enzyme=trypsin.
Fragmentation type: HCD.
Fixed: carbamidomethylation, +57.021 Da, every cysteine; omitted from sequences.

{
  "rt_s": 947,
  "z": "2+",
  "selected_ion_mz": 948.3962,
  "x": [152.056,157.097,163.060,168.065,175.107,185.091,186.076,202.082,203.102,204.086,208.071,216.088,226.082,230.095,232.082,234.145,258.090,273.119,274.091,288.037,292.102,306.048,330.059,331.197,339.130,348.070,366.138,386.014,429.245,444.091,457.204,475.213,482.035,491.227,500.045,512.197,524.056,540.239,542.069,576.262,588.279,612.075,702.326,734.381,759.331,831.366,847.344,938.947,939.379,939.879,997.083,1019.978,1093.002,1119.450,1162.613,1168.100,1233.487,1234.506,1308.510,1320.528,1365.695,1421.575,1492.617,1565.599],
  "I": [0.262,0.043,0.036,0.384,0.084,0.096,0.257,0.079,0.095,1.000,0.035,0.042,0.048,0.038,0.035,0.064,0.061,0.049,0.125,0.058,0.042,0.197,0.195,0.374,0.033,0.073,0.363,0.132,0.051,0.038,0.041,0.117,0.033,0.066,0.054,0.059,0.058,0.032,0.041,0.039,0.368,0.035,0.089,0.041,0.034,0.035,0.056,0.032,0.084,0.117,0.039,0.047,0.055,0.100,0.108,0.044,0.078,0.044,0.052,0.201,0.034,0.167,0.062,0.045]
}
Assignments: 234.145 (y2) | 331.197 (y3) | 491.227 (y4) | 588.279 (y5) | 702.326 (y6) | 831.366 (y7) | 1119.450 (y9) | 1233.487 (y10) | 1320.528 (y11) | 1421.575 (y12) | 1492.617 (y13) | 847.344 (y15++) | 203.102 (b2) | 475.213 (b5) | 576.262 (b6) | 1308.510 (b12) | 1565.599 (b14) | 185.091 (b2-H2O) | 457.204 (b5-H2O) | 759.331 (b8-H2O) | 175.107 (a2) | 939.879 (precursor-NH3++) | 273.119 (int. SNA)
Likeliest peptide: TTSNATSNCQENPCPSK
Probability correct: 0.99
Modified residues: only the fixed ones
Elemental formula: C72H118N24O32S2
Calculated monoisotopic mass: 1894.7785 Da
Share of listed intensity explained: 35%
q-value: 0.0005
Measured neutral mass: 1894.778 Da
Residues the ladder does not order: S3-N4, C9-Q10, S16-K17